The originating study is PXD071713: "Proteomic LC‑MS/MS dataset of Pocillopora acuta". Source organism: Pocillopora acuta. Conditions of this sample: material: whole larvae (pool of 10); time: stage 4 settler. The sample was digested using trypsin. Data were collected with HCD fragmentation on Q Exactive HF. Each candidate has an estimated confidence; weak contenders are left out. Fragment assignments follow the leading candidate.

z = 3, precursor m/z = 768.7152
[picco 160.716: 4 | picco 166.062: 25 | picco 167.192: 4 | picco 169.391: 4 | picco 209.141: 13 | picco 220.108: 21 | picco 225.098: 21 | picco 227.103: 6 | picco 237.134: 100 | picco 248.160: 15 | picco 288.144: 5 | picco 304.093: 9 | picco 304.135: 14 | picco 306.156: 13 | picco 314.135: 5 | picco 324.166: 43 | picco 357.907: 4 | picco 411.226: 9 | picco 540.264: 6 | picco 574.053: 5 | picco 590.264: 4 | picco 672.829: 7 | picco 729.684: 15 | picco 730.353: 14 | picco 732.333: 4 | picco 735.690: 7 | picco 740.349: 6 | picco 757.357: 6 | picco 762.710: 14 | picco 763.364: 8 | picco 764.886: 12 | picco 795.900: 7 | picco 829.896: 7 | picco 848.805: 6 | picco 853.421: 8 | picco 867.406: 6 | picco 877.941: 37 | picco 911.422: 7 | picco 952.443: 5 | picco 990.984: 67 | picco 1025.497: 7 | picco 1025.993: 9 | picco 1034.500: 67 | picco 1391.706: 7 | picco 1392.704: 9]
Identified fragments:
248.160  y2 +TK
411.226  y3 +Y
540.264  y4 +E
740.349  y6 +AE
853.421  y7 +L
1025.497  y9 +GD
1391.706  y12 +PLR
764.886  y13++ +H
877.941  y15++ +PE
990.984  y17++ +PE
1034.500  y18++ +S
735.690  y19+++ +H
237.134  b2 +VH
324.166  b3 +S
1025.993  y18-NH3++
306.156  b3-H2O
209.141  a2
762.710  precursor-H2O+++
225.098  internal HS
227.103  internal PE
314.135  internal SPE
1392.704  y12 M+1
Best candidate: VHSPEPEHPLRGDLAEEYTK
Confidence: 99%
Precursor mass error: +2.4 ppm
Explained intensity: 71%
Bonds covered: 12 of 19
Neutral mass: 2303.124 Da
Cleavage: one end was not made by the enzyme
Order not fixed by the main ion series: P4-E5, P6-E7, P9-R11, G12-D13, A15-E16, T19-K20